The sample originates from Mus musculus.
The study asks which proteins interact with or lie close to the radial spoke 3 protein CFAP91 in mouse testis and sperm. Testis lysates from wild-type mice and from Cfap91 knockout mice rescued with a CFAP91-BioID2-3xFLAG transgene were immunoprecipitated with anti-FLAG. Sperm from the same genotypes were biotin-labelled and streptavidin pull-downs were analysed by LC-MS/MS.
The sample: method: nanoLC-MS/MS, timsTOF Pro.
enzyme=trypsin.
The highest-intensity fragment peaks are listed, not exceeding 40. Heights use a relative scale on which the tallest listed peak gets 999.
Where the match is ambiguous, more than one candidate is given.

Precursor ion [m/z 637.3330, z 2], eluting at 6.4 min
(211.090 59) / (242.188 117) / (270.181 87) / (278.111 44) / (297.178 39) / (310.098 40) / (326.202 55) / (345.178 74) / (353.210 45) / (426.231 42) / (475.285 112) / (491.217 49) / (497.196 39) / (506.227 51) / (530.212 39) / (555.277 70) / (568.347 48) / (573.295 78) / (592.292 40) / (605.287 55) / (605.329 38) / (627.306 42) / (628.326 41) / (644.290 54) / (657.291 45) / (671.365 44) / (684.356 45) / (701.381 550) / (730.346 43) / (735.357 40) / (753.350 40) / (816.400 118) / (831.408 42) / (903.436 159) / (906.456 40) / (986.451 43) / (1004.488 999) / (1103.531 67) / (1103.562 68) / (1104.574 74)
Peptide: (cam)-LVTSDPEINTK (85%); or something unlisted (15%)
Formula: C54H92N14O21
Error: -3.7 ppm
Matched intensity: 69%
Bonds covered: 6 of 10
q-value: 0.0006
Source protein: Nuclear migration protein nudC (Nudc, O35685)
Taxon: Mus musculus
Precursor neutral mass: 1272.651 Da
Order taken from the database: P6-E7, I8-K11
Annotation:
- 475.285: y4
- 701.381: y6 +PE
- 816.400: y7 +D
- 903.436: y8 +S
- 1004.488: y9 +T
- 1103.562: y10 +V
- 270.181: b2 +(cam)-LV
- 573.295: b5 +TSD
- 345.178: y3-NH3
- 684.356: y6-NH3
- 555.277: b5-H2O
- 242.188: a2
- 628.326: precursor-H2O²⁺
- 1104.574: y10 13C